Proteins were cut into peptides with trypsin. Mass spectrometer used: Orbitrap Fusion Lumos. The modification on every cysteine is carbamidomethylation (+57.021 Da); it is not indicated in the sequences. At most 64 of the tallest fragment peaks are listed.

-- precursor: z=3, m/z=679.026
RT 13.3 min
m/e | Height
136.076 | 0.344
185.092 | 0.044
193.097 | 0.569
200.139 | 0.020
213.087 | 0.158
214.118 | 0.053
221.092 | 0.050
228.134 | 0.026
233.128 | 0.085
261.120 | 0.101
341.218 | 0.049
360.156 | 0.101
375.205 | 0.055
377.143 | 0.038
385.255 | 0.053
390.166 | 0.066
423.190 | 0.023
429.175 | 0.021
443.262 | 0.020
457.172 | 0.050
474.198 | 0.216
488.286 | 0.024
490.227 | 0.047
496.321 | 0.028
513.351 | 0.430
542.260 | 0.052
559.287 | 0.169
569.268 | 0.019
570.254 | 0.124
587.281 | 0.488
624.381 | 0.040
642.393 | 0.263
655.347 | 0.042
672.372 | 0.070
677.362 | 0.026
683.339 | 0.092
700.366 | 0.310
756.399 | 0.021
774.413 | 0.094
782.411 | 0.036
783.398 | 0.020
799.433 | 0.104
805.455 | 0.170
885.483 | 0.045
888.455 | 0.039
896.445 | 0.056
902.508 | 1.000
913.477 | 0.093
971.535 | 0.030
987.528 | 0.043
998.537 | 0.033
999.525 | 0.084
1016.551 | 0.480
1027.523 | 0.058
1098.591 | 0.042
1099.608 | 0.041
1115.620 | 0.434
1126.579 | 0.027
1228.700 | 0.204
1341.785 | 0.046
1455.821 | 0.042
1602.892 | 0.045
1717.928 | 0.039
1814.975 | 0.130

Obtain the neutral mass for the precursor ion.
Applying (m/z − 1.00728) × 3 yields 2034.056 Da.

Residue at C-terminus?
Lysine (K)

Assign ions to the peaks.
513.35 → y4
642.39 → y5
805.46 → y6
902.51 → y7
1016.55 → y8
1115.62 → y9
1228.70 → y10
1341.79 → y11
1455.82 → y12
1602.89 → y13
1717.93 → y14
1814.98 → y15
221.09 → b2
200.14 → y3-17^2
496.32 → y4-17
624.38 → y5-18
885.48 → y7-17
998.54 → y8-18
999.53 → y8-17
1098.59 → y9-17
193.10 → a2
185.09 → PD-28 internal
213.09 → PD internal
214.12 → VN internal
228.13 → NL internal
341.22 → NLI internal
360.16 → PDF internal
375.21 → FNL internal
377.14 → DFN internal
390.17 → PYE internal
474.20 → PDFN internal
488.29 → FNLI internal
490.23 → DFNL internal
587.28 → PDFNL internal
700.37 → PDFNLI internal
756.40 → PYEPIR internal
136.08 → imm Y

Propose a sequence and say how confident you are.
GYPDFNLIVNPYEPIRK
Reliability: confident

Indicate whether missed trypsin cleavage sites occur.
1: after R16.

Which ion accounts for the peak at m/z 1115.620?
Peak at m/z 1115.620, assigned y9: the last 9 residues (VNPYEPIRK), charge 1+.

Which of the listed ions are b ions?
b2.